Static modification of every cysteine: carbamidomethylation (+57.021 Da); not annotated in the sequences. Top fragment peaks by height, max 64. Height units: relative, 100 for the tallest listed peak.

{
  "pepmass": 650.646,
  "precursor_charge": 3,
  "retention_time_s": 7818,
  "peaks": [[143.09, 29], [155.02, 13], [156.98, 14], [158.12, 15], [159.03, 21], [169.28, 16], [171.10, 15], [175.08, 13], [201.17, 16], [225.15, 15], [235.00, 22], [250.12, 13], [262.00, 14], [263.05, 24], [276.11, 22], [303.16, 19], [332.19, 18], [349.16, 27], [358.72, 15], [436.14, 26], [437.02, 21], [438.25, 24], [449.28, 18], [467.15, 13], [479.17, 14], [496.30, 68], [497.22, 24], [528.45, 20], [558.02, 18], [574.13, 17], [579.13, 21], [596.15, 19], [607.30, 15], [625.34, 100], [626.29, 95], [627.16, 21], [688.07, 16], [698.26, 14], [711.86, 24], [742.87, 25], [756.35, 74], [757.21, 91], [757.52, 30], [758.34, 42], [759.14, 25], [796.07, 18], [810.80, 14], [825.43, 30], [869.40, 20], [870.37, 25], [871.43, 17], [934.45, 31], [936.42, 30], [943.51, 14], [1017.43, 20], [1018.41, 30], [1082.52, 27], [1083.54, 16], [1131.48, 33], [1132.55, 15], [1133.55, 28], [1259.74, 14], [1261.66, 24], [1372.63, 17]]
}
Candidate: AACFQLKDFLMEFSSR
ID confidence: 99%
PTMs: only the fixed ones | Elemental formula: C87H132N22O25S2 | Intensity explained: 32% | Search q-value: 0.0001
Assignments:
  175.08 y1
  349.16 y3
  496.30 y4
  625.34 y5
  756.35 y6
  869.40 y7
  1131.48 y9
  1259.74 y10
  1372.63 y11
  143.09 b2
  303.16 b3
  934.45 b8
  158.12 y1-NH3
  332.19 y3-NH3
  607.30 y5-H2O
  497.22 y4 isotope
  1132.55 y9 isotope

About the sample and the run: The sample was obtained from Mus musculus. Protein cleavage by trypsin. Fragments were measured at unit resolution, so match them within 0.5 m/z.